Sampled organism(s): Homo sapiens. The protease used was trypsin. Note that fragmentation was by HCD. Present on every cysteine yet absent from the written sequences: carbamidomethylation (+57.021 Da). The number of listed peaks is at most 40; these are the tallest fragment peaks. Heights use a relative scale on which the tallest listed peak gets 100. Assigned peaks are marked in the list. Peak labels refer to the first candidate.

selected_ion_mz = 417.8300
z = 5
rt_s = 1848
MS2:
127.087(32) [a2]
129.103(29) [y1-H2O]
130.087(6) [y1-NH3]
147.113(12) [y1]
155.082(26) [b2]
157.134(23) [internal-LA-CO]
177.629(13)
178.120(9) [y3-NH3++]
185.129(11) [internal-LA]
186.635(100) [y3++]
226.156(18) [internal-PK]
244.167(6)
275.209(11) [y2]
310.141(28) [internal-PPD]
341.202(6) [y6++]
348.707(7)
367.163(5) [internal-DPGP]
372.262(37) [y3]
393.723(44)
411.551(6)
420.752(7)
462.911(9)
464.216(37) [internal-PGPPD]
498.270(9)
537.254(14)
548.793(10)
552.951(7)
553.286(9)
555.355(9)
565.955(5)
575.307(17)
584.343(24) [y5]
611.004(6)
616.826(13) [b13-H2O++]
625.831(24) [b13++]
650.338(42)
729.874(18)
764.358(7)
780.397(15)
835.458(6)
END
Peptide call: GPTGERPLAAGKDPGPPDPKK, 90%
Molecular formula: C91H149N27O29 | Theoretical neutral mass: 2084.1015 Da | Error: +5.8 ppm | Explained intensity: 63% | Order taken from the database: G1-P2, T3-D13, P14-G15, P17-D18